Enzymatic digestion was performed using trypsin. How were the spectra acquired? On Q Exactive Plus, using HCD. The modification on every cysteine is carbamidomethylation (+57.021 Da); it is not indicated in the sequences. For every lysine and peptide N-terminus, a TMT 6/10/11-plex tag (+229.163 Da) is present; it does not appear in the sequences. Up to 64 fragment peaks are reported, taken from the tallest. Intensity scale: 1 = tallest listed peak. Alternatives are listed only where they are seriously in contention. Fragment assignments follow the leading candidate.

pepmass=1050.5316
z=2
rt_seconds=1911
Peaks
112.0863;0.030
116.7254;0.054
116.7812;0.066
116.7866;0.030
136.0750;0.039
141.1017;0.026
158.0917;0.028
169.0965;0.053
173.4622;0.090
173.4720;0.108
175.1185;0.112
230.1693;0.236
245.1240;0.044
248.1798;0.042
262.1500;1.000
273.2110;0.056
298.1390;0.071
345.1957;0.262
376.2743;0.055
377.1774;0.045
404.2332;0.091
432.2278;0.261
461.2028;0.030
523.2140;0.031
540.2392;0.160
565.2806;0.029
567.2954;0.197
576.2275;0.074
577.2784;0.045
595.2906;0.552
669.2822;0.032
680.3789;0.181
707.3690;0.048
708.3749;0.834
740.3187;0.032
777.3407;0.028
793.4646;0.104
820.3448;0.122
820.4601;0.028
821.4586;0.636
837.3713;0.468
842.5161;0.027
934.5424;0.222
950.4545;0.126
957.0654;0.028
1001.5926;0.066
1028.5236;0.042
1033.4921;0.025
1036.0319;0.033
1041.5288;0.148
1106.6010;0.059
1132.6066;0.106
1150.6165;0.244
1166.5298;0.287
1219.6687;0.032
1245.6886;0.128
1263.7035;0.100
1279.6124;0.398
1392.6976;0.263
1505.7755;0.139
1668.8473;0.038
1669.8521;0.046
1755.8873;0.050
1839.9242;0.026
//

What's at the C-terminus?
It is arginine (R).

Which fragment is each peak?
* 112.0863 = immonium R-NH3
* 136.0750 = immonium Y
* 141.1017 = PA-CO internal
* 158.0917 = y1-NH3
* 169.0965 = PA internal
* 175.1185 = y1
* 230.1693 = cleaved tag
* 245.1240 = y2-NH3
* 262.1500 = y2
* 298.1390 = PAE internal
* 345.1957 = b1
* 377.1774 = y3
* 404.2332 = a2
* 432.2278 = b2
* 461.2028 = PAEY internal
* 523.2140 = y4-NH3
* 540.2392 = y4
* 567.2954 = a3
* 576.2275 = PAEYD internal
* 577.2784 = b3-H2O
* 595.2906 = b3
* 669.2822 = y5
* 680.3789 = a4
* 708.3749 = b4
* 740.3187 = y6
* 793.4646 = a5
* 820.3448 = y7-NH3
* 821.4586 = b5
* 837.3713 = y7
* 934.5424 = b6
* 950.4545 = y8
* 1033.4921 = y9-H2O
* 1041.5288 = p-H2O 2+
* 1132.6066 = b8-H2O
* 1150.6165 = b8
* 1166.5298 = y10
* 1245.6886 = b9-H2O
* 1263.7035 = b9
* 1279.6124 = y11
* 1392.6976 = y12
* 1505.7755 = y13
* 1668.8473 = y14
* 1669.8521 = y14 isotope
* 1755.8873 = y15

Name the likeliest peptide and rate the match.
1. DSYLILDTLPAEYDSR	0.99

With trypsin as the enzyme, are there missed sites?
None.

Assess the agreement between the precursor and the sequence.
A theoretical m/z of 1050.5386 puts the error at -6.6 ppm.

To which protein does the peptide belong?
26S proteasome regulatory subunit 6A (CTHT_0034780, G0S6F9, Chaetomium thermophilum), residues 173 to 188.